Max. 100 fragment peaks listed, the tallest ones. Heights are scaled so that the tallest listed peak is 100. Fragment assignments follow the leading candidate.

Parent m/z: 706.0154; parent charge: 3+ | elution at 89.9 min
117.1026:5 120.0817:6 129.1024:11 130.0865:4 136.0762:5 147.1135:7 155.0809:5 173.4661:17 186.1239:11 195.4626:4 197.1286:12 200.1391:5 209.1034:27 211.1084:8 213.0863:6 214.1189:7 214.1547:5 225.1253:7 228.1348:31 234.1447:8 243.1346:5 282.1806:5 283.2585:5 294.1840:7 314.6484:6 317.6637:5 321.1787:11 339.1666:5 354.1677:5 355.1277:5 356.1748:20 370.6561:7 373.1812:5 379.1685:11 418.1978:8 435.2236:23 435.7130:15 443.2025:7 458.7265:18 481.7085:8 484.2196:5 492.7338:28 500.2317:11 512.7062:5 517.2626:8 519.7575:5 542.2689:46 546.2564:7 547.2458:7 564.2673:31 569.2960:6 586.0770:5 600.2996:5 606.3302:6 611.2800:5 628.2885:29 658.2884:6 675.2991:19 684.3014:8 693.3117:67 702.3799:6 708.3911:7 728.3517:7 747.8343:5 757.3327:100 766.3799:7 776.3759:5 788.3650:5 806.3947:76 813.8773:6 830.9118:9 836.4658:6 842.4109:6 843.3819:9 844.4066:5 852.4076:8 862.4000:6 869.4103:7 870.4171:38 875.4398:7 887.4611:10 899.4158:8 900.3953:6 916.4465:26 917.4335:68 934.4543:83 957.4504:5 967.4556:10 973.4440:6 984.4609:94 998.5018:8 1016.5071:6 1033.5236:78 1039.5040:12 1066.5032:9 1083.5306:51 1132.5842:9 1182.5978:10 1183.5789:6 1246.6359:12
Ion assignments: 147.1135 = y1 +K | 234.1447 = y2 +S | 321.1787 = y3 +S | 435.2236 = y4 +N | 564.2673 = y5 +E | 693.3117 = y6 +E | 806.3947 = y7 +I | 934.4543 = y8 +Q | 1033.5236 = y9 +V | 517.2626 = y9(2+) | 1132.5842 = y10 +V | 1246.6359 = y11 +N | 209.1034 = b2 +AH | 356.1748 = b3 +F | 443.2025 = b4 +S | 500.2317 = b5 +G | 628.2885 = b6 +Q | 314.6484 = b6(2+) | 757.3327 = b7 +E | 379.1685 = b7(2+) | 870.4171 = b8 +L | 435.7130 = b8(2+) | 984.4609 = b9 +N | 492.7338 = b9(2+) | 1083.5306 = b10 +V | 542.2689 = b10(2+) | 1182.5978 = b11 +V | 129.1024 = y1-H2O | 130.0865 = y1-NH3 | 418.1978 = y4-NH3 | 546.2564 = y5-H2O | 547.2458 = y5-NH3 | 675.2991 = y6-H2O | 916.4465 = y8-H2O | 917.4335 = y8-NH3 | 458.7265 = y8-H2O(2+) | 1016.5071 = y9-NH3 | 370.6561 = b7-NH3(2+) | 852.4076 = b8-H2O | 484.2196 = b9-NH3(2+) | 1066.5032 = b10-NH3 | 186.1239 = internal NV-CO | 200.1391 = internal LN-CO | 214.1189 = internal NV | 225.1253 = internal EL-H2O | 228.1348 = internal LN | 243.1346 = internal EL | 120.0817 = imm(F)
Proposed sequence: AHFSGQELNVVQIEENSSK
Confidence in the match: almost certain
Elemental formula: C90H142N26O33
Theoretical neutral mass: 2115.0233 Da
Precursor error: +0.5 ppm
Share of listed intensity explained: 78%
Backbone bonds with an ion: 17 of 18
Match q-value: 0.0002
Source protein: EH domain-binding protein 1 (EHBP1, Q8NDI1)
Position in protein: 545-563
Measured neutral mass: 2115.024 Da

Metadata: Source species: Homo sapiens. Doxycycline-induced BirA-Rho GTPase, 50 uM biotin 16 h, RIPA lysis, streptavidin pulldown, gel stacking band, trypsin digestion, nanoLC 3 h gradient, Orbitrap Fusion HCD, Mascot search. Sample details: material: immortalized podocytes, streptavidin pulldown; treatment: BioID bait Rac1; genotype: wild type. Peptides were produced with trypsin as the protease. Instrument = Orbitrap Fusion.